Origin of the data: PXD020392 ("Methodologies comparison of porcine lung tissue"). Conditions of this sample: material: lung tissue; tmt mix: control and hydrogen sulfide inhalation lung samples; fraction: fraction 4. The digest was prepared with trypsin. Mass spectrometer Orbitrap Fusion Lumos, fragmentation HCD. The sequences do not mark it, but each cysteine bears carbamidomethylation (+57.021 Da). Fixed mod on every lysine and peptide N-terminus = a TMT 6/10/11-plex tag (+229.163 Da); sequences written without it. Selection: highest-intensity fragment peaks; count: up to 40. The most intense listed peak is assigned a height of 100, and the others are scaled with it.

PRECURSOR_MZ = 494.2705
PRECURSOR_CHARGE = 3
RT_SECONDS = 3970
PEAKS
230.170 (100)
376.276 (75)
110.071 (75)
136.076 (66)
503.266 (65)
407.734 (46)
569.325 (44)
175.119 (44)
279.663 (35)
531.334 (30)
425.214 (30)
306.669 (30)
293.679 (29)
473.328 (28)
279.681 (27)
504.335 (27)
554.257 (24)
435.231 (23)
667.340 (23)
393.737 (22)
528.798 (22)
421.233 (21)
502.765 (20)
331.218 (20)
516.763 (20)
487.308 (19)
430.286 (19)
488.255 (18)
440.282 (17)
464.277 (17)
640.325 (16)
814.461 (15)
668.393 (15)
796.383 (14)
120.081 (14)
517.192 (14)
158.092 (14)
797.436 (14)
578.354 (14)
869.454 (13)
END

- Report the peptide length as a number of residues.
  Length: 10 residues.

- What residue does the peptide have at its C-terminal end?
  Arginine, i.e. R.

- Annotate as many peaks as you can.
  y1	175.119
y3	425.214
y4	554.257
y5	667.340
y6	796.383
b3 2+	293.679
b5	814.461
b5 2+	407.734
b6 2+	464.277
b7 2+	528.798
y1-NH3	158.092
b2-NH3	440.282
b3-NH3	569.325
b4-NH3	668.393
b5-NH3	797.436
imm. Y	136.076
intact tag	230.170

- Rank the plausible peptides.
  RAEVELEYSR
ID confidence: confident

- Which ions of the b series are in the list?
  b3, b5, b6 and b7.

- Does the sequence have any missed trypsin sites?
  missed=1; after R1.